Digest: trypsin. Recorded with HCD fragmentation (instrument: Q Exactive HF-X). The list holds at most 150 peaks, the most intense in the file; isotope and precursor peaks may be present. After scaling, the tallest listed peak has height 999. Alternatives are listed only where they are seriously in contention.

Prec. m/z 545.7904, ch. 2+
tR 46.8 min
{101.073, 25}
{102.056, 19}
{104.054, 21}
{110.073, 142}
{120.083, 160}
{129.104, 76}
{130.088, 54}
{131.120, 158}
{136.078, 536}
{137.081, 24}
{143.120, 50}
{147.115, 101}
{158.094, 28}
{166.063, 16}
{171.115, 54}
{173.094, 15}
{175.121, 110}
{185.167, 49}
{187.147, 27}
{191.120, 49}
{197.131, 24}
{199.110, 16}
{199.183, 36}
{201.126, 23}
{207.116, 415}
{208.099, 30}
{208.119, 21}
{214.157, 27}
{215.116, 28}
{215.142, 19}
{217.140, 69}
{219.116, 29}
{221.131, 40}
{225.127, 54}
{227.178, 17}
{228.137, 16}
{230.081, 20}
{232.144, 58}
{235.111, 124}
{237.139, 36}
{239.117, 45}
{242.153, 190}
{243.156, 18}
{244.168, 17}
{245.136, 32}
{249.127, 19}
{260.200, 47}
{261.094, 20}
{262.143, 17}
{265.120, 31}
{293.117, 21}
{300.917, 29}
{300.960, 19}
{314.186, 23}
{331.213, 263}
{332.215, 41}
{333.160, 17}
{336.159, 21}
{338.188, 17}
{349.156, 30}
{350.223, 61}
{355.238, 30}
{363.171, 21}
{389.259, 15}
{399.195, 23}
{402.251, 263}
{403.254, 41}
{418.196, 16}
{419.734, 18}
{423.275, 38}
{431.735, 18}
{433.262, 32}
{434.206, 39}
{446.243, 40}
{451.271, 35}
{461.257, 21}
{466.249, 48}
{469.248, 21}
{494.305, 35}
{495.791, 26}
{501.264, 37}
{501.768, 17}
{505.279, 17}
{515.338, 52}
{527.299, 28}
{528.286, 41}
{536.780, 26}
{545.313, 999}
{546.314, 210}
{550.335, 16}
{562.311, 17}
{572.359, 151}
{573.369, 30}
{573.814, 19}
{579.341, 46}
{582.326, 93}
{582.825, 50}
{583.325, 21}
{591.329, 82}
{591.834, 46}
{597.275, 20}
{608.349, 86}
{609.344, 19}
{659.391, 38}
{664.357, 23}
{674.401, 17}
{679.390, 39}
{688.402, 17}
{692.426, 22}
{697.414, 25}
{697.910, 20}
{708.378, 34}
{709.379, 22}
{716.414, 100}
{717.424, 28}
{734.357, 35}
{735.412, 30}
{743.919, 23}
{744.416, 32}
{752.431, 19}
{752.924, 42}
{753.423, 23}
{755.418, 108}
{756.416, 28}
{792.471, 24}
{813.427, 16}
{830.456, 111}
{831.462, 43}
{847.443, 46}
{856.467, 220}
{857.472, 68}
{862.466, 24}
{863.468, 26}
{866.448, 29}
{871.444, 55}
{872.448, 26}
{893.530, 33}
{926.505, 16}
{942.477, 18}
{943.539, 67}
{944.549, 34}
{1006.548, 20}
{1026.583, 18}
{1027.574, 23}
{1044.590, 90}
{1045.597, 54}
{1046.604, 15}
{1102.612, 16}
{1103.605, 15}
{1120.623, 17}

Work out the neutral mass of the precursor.
The neutral mass is 1089.566 Da, from (m/z − 1.00728) × 2.

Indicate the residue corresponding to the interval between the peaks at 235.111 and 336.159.
Between the peaks lies a gap of 101.048, matching threonine (T), for which the residue mass is 101.048.

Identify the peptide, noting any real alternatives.
AYTFNAYLK (99%)

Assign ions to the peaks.
F immonium	120.083
y1-H2O	129.104
y1-NH3	130.088
Y immonium	136.078
Y immonium M+1	137.081
y1	147.115
a2	207.116
a2 M+1	208.119
b2	235.111
y2	260.200
int FNA	333.160
b3	336.159
int NAY	349.156
int TFN	363.171
y7-H2O++	419.734
int TFNA	434.206
y4	494.305
y8-H2O++	501.264
y8-H2O++ M+1	501.768
p-H2O++	536.780
b5	597.275
y5	608.349
y6	755.418
y6 M+1	756.416
y7	856.467
y7 M+1	857.472
Apparently also in the isolation window: LQLVHTLNGSGLAVGR (3+, m/z 545.66): y1 175.121, y2 232.144, b2 242.153, y3 331.213, b3 355.238, y4 402.251, y5 515.338, y6 572.359, y7 659.391, y8 716.414, y9 830.456, y10 943.539, y11 1044.590, b11 1120.623